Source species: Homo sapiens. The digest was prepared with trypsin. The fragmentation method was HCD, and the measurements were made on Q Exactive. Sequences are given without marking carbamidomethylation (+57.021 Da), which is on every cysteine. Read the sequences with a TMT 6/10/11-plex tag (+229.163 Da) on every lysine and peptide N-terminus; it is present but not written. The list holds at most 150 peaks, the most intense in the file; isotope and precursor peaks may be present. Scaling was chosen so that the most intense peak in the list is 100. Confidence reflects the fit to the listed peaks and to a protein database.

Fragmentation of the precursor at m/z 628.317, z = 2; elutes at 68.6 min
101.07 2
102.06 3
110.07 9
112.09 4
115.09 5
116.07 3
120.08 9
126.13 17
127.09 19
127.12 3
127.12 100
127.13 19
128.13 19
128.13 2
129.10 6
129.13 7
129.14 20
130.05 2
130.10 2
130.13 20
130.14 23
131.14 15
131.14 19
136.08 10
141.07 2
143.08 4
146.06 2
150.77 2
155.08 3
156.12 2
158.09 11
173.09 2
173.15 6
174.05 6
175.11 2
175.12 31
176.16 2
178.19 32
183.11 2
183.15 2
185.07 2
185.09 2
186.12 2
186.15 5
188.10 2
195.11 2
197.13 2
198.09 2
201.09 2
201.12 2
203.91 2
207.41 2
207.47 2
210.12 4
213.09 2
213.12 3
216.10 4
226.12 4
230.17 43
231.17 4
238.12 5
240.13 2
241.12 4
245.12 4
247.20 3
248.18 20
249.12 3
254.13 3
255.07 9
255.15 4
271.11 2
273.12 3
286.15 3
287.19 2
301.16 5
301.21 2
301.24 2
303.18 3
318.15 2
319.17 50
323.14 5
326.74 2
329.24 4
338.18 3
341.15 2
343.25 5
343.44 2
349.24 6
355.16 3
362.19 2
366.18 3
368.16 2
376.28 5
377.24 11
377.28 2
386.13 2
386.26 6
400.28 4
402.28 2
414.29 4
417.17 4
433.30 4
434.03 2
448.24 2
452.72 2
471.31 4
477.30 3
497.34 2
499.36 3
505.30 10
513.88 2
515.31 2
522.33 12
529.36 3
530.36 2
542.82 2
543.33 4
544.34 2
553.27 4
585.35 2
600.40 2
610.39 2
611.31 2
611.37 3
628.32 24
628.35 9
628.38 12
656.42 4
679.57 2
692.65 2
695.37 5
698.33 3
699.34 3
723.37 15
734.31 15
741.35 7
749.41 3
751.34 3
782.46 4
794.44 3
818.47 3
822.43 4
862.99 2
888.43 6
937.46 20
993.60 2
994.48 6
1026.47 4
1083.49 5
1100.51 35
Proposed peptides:
  FQW[+31.9898]VDGSR (probable)
Modifications: dioxidation on W3
Molecular formula: C53[13C]4H83N14[15N]O17
Monoisotopic mass: 1254.6196 Da
Matched intensity: 54%
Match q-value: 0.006
Taxon: Homo sapiens
Observed mass: 1254.619 Da
Annotated peaks: 127.12 is reporter ion, 319.17 is y3, 230.17 is tag ion, 175.12 is y1, 628.32 is precursor^2, 130.14 is reporter ion, 130.13 is reporter ion, 129.14 is reporter ion, 937.46 is b5, 128.13 is reporter ion, 131.14 is reporter ion, 127.13 is reporter ion, 126.13 is reporter ion, 734.31 is y6-NH3, 131.14 is reporter ion, 723.37 is b3, 158.09 is y1-NH3, 377.24 is b1, 505.30 is b2, 120.08 is immonium F, 129.13 is reporter ion, 349.24 is a1, 994.48 is b6, 301.16 is y3-H2O, 695.37 is a3, 417.17 is y4-NH3, 822.43 is b4, 245.12 is y2-NH3, 231.17 is tag ion M+1, 112.09 is immonium R-NH3, 477.30 is a2, 794.44 is a4, 751.34 is y6, 127.12 is reporter ion, 101.07 is immonium Q, 128.13 is reporter ion